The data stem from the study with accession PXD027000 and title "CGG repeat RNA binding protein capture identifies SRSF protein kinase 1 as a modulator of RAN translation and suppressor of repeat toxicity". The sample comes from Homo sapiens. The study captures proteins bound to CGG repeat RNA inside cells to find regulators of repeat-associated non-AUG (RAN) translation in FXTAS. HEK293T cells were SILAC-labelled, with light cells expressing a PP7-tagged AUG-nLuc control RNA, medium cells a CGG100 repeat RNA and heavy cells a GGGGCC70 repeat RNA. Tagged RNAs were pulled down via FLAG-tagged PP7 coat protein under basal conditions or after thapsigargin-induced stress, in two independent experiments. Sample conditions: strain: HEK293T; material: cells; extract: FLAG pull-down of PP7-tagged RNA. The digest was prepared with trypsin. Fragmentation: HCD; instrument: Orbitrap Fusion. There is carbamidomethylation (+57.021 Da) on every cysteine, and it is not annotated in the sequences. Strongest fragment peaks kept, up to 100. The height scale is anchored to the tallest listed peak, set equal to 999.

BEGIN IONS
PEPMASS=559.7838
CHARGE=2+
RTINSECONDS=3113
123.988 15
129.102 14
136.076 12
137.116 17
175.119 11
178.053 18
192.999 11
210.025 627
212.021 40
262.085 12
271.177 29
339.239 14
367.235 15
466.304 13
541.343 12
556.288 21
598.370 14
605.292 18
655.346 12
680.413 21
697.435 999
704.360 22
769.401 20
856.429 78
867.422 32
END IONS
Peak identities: y5 at 605.292, y6 +V at 704.360, y7 +Y at 867.422, imm. Y at 136.076
Proposed peptide: DK(+8)YVSGEFR(+10)
Match probability: 65%
Alternative assignments: something unlisted (35%)
Precursor neutral mass: 1117.553 Da